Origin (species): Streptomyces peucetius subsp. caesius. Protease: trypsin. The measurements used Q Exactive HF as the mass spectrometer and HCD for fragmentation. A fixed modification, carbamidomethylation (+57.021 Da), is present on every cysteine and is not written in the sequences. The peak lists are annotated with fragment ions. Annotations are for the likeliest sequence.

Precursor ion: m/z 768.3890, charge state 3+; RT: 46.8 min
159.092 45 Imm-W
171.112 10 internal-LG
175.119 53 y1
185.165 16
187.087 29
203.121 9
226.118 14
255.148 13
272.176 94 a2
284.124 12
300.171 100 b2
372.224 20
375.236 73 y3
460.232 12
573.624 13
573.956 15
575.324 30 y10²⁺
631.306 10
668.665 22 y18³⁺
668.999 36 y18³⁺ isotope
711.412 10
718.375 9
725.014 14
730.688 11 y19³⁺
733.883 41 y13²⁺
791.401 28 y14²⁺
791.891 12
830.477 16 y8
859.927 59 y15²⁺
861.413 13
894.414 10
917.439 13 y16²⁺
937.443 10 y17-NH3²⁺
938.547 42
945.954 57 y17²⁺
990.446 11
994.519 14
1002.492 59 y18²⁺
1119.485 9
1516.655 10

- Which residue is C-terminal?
  R (arginine).

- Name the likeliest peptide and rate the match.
  LWLGDHDSTEYRGAVLDVTR [0.99]